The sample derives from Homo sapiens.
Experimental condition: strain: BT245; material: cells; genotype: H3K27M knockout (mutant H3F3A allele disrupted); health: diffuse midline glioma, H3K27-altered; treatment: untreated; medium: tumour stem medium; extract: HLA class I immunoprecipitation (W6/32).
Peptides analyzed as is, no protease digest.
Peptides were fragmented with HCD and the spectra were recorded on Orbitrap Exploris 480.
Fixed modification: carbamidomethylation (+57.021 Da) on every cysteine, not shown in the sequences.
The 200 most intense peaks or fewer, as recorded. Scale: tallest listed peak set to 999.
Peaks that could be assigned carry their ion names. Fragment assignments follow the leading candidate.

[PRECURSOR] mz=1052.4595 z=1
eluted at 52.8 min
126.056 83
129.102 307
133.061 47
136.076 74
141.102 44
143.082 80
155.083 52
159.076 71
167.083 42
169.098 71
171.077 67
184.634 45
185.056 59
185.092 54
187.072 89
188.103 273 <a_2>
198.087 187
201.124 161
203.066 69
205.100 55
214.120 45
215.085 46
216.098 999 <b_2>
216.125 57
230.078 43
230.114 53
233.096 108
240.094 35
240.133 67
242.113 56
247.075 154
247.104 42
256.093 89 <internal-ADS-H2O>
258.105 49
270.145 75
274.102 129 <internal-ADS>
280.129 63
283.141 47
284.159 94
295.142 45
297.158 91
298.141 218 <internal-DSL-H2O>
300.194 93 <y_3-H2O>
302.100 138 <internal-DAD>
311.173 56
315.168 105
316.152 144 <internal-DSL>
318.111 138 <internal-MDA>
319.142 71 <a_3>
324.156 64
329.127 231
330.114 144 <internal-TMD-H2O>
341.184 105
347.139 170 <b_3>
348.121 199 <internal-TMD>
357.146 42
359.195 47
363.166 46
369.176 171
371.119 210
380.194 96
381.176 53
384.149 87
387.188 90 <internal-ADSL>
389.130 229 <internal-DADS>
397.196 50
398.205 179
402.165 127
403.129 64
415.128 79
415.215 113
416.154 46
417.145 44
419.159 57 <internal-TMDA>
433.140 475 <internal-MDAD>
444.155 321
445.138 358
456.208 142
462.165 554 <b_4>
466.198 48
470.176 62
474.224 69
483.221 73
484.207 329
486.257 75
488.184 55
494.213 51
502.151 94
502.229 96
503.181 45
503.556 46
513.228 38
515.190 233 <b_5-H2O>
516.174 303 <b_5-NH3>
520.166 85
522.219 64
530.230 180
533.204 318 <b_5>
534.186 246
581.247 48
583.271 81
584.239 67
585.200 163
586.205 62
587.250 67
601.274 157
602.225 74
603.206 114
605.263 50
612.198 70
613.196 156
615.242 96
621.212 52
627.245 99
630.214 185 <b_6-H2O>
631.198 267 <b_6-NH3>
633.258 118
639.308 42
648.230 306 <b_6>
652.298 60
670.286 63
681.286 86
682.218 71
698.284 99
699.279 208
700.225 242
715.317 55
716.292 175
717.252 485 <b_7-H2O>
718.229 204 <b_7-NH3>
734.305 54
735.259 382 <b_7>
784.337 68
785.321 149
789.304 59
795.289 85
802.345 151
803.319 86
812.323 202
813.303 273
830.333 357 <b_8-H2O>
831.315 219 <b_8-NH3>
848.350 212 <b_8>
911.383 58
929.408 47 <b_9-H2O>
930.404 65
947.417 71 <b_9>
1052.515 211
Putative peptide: NTMDADSLVS, high, 99%
Monoisotopic mass: 1051.4492 Da
Error: +2.9 ppm
Intensity explained: 41%
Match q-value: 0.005
Residues the ladder does not order: N1-T2